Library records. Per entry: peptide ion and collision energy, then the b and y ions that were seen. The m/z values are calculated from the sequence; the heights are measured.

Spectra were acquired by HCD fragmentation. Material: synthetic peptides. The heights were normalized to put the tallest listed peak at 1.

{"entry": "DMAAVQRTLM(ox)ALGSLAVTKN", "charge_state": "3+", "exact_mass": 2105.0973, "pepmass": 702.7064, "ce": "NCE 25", "peak_list": [[133.061, 0.406, "y1"], [247.075, 0.243, "b2"], [261.156, 0.135, "y2"], [318.112, 0.297, "b3"], [362.203, 0.189, "y3"], [389.149, 0.243, "b4"], [437.216, 0.054, "b8^2+"], [461.272, 0.135, "y4"], [488.217, 0.135, "b5"], [532.309, 0.351, "y5"], [567.276, 0.648, "b10^2+"], [602.794, 1.000, "b11^2+"], [645.393, 0.270, "y6"], [659.336, 0.243, "b12^2+"], [687.847, 0.270, "b13^2+"], [731.363, 0.216, "b14^2+"], [732.425, 0.189, "y7"], [745.922, 0.162, "y14^2+"], [787.905, 0.081, "b15^2+"], [789.446, 0.838, "y8"], [809.951, 0.406, "y15^2+"], [823.424, 0.324, "b16^2+"], [859.485, 0.567, "y16^2+"], [872.958, 0.081, "b17^2+"], [895.004, 0.432, "y17^2+"], [902.531, 0.108, "y9"], [923.482, 0.135, "b18^2+"], [930.522, 0.487, "y18^2+"], [973.568, 0.108, "y10"], [986.509, 0.081, "b9"], [987.529, 0.054, "b19^2+"], [1120.603, 0.081, "y11"], [1204.581, 0.108, "b11"]]}

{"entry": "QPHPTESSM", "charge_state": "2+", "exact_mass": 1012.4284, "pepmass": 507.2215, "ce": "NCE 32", "peak_list": [[150.058, 1.000, "y1"], [237.090, 0.470, "y2"], [324.122, 0.030, "y3"], [345.664, 0.020, "b6^2+"], [363.178, 0.090, "b3"], [651.265, 0.030, "y6"], [690.321, 0.040, "b6"], [777.353, 0.070, "b7"], [864.385, 0.060, "b8"]]}

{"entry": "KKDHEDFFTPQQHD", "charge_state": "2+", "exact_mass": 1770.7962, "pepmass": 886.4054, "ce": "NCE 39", "peak_list": [[257.197, 0.080, "b2"], [271.104, 1.000, "y2"], [372.224, 0.060, "b3"], [399.162, 0.130, "y3"], [450.714, 0.010, "b7^2+"], [509.283, 0.100, "b4"], [524.248, 0.020, "b8^2+"], [527.221, 0.030, "y4"], [574.772, 0.030, "b9^2+"], [623.299, 0.010, "b10^2+"], [624.274, 0.390, "y5"], [638.326, 0.090, "b5"], [725.321, 0.060, "y6"], [753.353, 0.110, "b6"], [900.421, 0.080, "b7"], [1019.458, 0.050, "y8"], [1047.489, 0.090, "b8"], [1134.485, 0.020, "y9"], [1148.537, 0.110, "b9"], [1373.648, 0.020, "b11"]]}

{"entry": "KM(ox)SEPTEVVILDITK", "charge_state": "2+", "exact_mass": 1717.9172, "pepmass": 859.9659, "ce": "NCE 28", "peak_list": [[147.113, 0.160, "y1"], [248.160, 0.420, "y2"], [276.138, 0.240, "b2"], [361.245, 0.270, "y3"], [363.170, 0.050, "b3"], [459.715, 0.070, "b8^2+"], [476.271, 0.250, "y4"], [492.212, 0.350, "b4"], [509.250, 0.190, "b9^2+"], [565.792, 0.180, "b10^2+"], [589.265, 0.020, "b5"], [589.356, 0.230, "y5"], [614.363, 0.060, "y11^2+"], [622.334, 0.030, "b11^2+"], [678.885, 0.010, "y12^2+"], [679.847, 0.100, "b12^2+"], [690.313, 0.020, "b6"], [702.440, 0.210, "y6"], [736.389, 0.030, "b13^2+"], [786.913, 0.120, "b14^2+"], [795.918, 0.140, "y14^2+"], [801.508, 0.180, "y7"], [819.355, 0.080, "b7"], [900.576, 0.130, "y8"], [918.424, 0.160, "b8"], [1017.492, 0.210, "b9"], [1029.619, 0.070, "y9"], [1130.576, 0.130, "b10"], [1227.719, 1.000, "y11"], [1243.660, 0.070, "b11"], [1356.762, 0.110, "y12"], [1358.687, 0.230, "b12"], [1443.794, 0.420, "y13"], [1471.771, 0.120, "b13"], [1572.819, 0.050, "b14"], [1590.829, 0.130, "y14"]]}

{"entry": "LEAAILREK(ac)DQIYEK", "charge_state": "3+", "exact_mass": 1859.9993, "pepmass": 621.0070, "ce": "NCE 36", "peak_list": [[147.113, 0.670, "y1"], [243.134, 0.940, "b2"], [276.155, 0.460, "y2"], [314.171, 0.200, "b3"], [385.208, 0.040, "b4"], [439.219, 0.700, "y3"], [552.303, 0.070, "y4"], [680.361, 0.150, "y5"], [682.364, 0.180, "y10^2+"], [738.906, 0.250, "y11^2+"], [774.425, 0.330, "y12^2+"], [795.388, 0.070, "y6"], [809.944, 1.000, "y13^2+"], [874.465, 0.540, "y14^2+"], [1181.652, 0.140, "b10"], [1309.711, 0.160, "b11"]]}

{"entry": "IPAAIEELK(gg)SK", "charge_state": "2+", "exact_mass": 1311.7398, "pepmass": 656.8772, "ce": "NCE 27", "peak_list": [[147.113, 0.020, "y1"], [211.144, 0.070, "b2"], [234.145, 0.040, "y2"], [282.181, 0.050, "b3"], [353.218, 0.130, "b4"], [466.302, 0.050, "b5"], [476.283, 0.050, "y3"], [551.809, 0.020, "y9^2+"], [589.367, 0.050, "y4"], [595.345, 0.030, "b6"], [600.335, 1.000, "y10^2+"], [718.409, 0.070, "y5"], [724.388, 0.030, "b7"], [837.472, 0.010, "b8"], [847.452, 0.220, "y6"], [960.536, 0.150, "y7"], [1031.573, 0.150, "y8"], [1079.609, 0.020, "b9"], [1102.610, 0.200, "y9"], [1166.642, 0.010, "b10"], [1199.663, 0.070, "y10"]]}

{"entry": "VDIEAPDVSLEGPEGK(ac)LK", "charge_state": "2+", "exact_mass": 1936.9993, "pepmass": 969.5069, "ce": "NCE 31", "peak_list": [[147.113, 0.030, "y1"], [215.103, 0.090, "b2"], [260.197, 0.040, "y2"], [328.187, 0.150, "b3"], [430.302, 0.030, "y3"], [457.229, 0.130, "b4"], [487.324, 0.120, "y4"], [528.266, 0.090, "b5"], [625.319, 0.010, "b6"], [705.877, 0.130, "y13^2+"], [713.419, 0.180, "y6"], [741.396, 0.070, "y14^2+"], [770.441, 0.510, "y7"], [839.415, 0.020, "b8"], [899.483, 0.240, "y8"], [1012.567, 0.170, "y9"], [1099.599, 0.430, "y10"], [1198.668, 0.140, "y11"], [1313.695, 0.080, "y12"], [1410.747, 1.000, "y13"], [1481.785, 0.140, "y14"], [1610.827, 0.050, "y15"]]}

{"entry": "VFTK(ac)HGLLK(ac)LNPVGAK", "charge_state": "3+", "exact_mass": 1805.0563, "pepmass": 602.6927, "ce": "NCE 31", "peak_list": [[147.113, 0.190, "y1"], [218.150, 0.040, "y2"], [247.144, 0.190, "b2"], [275.171, 0.440, "y3"], [374.240, 0.040, "y4"], [413.235, 0.030, "b7^2+"], [434.766, 0.050, "y8^2+"], [471.293, 1.000, "y5"], [491.308, 0.100, "y9^2+"], [554.829, 0.150, "b9^2+"], [585.336, 0.660, "y6"], [644.890, 0.500, "y12^2+"], [655.356, 0.090, "b5"], [698.420, 0.770, "y7"], [712.378, 0.140, "b6"], [729.943, 0.180, "y13^2+"], [780.467, 0.860, "y14^2+"], [825.462, 0.410, "b7"], [854.001, 0.750, "y15^2+"], [868.525, 0.550, "y8"], [938.546, 0.330, "b8"], [981.609, 0.250, "y9"], [1094.693, 0.050, "y10"], [1108.651, 0.180, "b9"], [1151.715, 0.300, "y11"], [1288.774, 0.120, "y12"]]}

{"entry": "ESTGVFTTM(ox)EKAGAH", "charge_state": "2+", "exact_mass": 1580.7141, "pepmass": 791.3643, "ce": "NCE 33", "peak_list": [[156.077, 1.000, "y1"], [217.082, 0.130, "b2"], [227.114, 0.110, "y2"], [284.135, 0.210, "y3"], [318.130, 0.040, "b3"], [355.172, 0.340, "y4"], [375.151, 0.380, "b4"], [380.176, 0.020, "y7^2+"], [430.700, 0.110, "y8^2+"], [474.219, 0.240, "b5"], [481.224, 0.130, "y9^2+"], [483.267, 0.320, "y5"], [554.758, 0.410, "y10^2+"], [604.292, 0.160, "y11^2+"], [612.310, 0.210, "y6"], [621.288, 0.040, "b6"], [632.803, 0.160, "y12^2+"], [678.311, 0.050, "b13^2+"], [683.327, 0.160, "y13^2+"], [722.336, 0.010, "b7"], [726.843, 0.050, "y14^2+"], [759.345, 0.330, "y7"], [860.393, 0.370, "y8"], [961.441, 0.570, "y9"], [1108.509, 0.820, "y10"], [1207.578, 0.060, "y11"], [1264.599, 0.080, "y12"], [1365.647, 0.020, "y13"], [1426.652, 0.040, "b14"]]}

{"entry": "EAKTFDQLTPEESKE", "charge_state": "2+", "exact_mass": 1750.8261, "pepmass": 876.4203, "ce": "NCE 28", "peak_list": [[201.087, 0.010, "b2"], [276.155, 0.160, "y2"], [329.182, 0.100, "b3"], [363.187, 0.270, "y3"], [430.230, 0.160, "b4"], [492.230, 0.130, "y4"], [577.298, 0.070, "b5"], [621.273, 0.040, "y5"], [692.325, 0.180, "b6"], [718.325, 1.000, "y6"], [776.380, 0.230, "y13^2+"], [802.894, 0.050, "b14^2+"], [811.899, 0.120, "y14^2+"], [819.373, 0.300, "y7"], [820.384, 0.090, "b7"], [932.457, 0.100, "y8"], [933.468, 0.120, "b8"], [1034.515, 0.230, "b9"], [1060.516, 0.160, "y9"], [1175.543, 0.130, "y10"], [1260.611, 0.040, "b11"], [1322.611, 0.140, "y11"], [1389.653, 0.070, "b12"], [1423.659, 0.200, "y12"], [1476.685, 0.050, "b13"]]}

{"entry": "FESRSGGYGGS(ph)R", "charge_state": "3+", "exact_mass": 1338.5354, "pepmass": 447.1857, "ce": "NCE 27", "peak_list": [[175.119, 0.190, "y1"], [228.584, 0.130, "y4^2+"], [277.118, 1.000, "b2"], [304.145, 0.050, "b5^2+"], [310.115, 0.060, "y5^2+"], [361.167, 0.080, "b7^2+"], [456.160, 0.320, "y4"], [532.219, 0.960, "y10^2+"], [596.741, 0.530, "y11^2+"], [664.305, 0.130, "b6"], [721.326, 1.000, "b7"], [884.390, 0.090, "b8"]]}

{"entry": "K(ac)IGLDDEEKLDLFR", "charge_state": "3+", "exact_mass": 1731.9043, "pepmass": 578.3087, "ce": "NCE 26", "peak_list": [[284.197, 0.070, "b2"], [341.218, 0.010, "b3"], [396.242, 0.010, "y6^2+"], [435.271, 0.030, "y3"], [460.764, 0.020, "y7^2+"], [525.285, 0.020, "y8^2+"], [550.298, 0.030, "y4"], [582.798, 0.040, "y9^2+"], [640.312, 0.060, "y10^2+"], [663.382, 0.040, "y5"], [696.854, 0.040, "y11^2+"], [725.365, 1.000, "y12^2+"], [781.907, 0.130, "y13^2+"], [791.477, 0.020, "y6"], [920.520, 0.010, "y7"]]}

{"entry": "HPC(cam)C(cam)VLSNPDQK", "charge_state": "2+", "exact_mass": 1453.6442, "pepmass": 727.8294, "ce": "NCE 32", "peak_list": [[147.113, 0.286, "y1"], [235.119, 1.000, "b2"], [275.171, 0.554, "y2"], [390.198, 0.071, "y3"], [487.251, 0.732, "y4"], [601.294, 0.179, "y5"], [654.249, 0.179, "b5"], [659.300, 0.482, "y11^2+"], [688.326, 0.214, "y6"], [767.333, 0.125, "b6"], [801.410, 0.179, "y7"], [854.365, 0.071, "b7"], [968.408, 0.268, "b8"], [1060.509, 0.161, "y9"], [1180.487, 0.196, "b10"], [1220.540, 0.322, "y10"], [1317.593, 0.268, "y11"]]}